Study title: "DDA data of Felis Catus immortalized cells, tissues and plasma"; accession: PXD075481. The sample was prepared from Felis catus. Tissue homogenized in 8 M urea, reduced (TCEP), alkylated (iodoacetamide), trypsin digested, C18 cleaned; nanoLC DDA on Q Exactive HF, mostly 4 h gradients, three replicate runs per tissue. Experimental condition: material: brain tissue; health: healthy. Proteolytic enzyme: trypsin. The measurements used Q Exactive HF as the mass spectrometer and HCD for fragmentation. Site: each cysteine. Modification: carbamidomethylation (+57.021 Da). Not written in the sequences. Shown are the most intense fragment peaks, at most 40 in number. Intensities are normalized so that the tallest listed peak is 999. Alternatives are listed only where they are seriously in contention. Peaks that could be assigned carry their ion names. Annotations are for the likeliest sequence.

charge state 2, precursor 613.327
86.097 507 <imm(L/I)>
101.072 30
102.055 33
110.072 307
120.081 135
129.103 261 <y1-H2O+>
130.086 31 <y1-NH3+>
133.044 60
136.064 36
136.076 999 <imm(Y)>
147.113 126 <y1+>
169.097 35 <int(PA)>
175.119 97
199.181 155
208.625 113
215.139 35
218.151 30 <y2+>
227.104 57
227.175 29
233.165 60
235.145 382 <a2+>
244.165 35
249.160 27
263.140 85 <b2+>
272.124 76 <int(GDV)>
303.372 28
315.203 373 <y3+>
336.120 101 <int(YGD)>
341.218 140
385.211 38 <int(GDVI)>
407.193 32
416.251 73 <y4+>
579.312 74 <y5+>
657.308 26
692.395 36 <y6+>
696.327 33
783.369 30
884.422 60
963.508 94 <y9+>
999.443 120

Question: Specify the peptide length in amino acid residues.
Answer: Peptide length = 11 residues.

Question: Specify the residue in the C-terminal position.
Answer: Lysine (K)

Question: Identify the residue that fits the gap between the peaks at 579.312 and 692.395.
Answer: With a residue mass of 113.084, leucine or isoleucine (L/I) matches the gap of 113.083.

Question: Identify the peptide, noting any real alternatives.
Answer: {"VYGDVIYTPAK": "99%"}